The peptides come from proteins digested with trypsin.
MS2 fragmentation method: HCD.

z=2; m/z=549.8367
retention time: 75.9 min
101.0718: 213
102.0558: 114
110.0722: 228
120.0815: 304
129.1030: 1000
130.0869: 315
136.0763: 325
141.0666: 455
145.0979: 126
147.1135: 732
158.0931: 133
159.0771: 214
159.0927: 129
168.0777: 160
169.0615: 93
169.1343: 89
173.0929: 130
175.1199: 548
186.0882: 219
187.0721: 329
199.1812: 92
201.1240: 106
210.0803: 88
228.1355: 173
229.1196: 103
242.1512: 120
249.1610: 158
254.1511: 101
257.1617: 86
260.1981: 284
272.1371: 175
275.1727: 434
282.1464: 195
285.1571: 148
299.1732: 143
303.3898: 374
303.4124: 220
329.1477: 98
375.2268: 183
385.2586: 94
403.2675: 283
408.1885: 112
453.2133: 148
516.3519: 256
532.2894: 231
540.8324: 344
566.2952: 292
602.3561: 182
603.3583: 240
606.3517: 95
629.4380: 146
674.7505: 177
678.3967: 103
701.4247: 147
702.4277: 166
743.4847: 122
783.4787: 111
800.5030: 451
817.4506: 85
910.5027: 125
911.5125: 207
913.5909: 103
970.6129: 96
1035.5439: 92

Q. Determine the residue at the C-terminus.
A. Lysine, symbol K.

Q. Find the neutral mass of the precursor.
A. It is 1097.659 Da, since (m/z − 1.00728) × 2 gives that value.

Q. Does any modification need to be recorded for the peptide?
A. No, there is none to report.

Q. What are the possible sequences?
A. QGLGNIIKGAK
Confidence: high, 99%

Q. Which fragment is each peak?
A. 101.0718 a1; 129.1030 y1-H2O; 130.0869 y1-NH3; 147.1135 y1; 158.0931 a2; 168.0777 b2-H2O; 169.0615 b2-NH3; 186.0882 b2; 201.1240 y2-NH3; 228.1355 int GLG; 257.1617 y3-H2O; 275.1727 y3; 282.1464 b3-NH3; 285.1571 int LGN; 299.1732 b3; 385.2586 y4-H2O; 403.2675 y4; 453.2133 b5-NH3; 516.3519 y5; 540.8324 p-H2O++; 566.2952 b6-NH3; 629.4380 y6; 678.3967 b7-H2O; 743.4847 y7; 783.4787 y8-NH3; 800.5030 y8; 913.5909 y9; 970.6129 y10